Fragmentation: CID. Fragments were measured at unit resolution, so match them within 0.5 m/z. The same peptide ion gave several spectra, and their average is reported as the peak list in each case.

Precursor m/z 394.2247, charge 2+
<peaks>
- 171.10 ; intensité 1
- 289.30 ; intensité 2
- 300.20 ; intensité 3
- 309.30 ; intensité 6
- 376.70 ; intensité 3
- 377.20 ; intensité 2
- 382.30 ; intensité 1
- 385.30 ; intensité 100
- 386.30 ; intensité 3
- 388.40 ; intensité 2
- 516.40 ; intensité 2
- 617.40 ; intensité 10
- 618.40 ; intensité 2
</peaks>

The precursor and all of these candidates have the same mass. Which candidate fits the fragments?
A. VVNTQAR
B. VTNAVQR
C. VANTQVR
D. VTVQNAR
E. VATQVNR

VATQVNR, option E. How many b and y ions match? 0 for A, 1 for B, 4 for C, 1 for D and 6 for E.

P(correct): 99%
Fragment assignments: 289.30 [y2], 300.20 [y5-H2O^2], 309.30 [y5^2], 382.30 [b4-H2O], 385.30 [precursor-H2O^2], 388.40 [y3], 617.40 [y5], 618.40 [y5 M+1]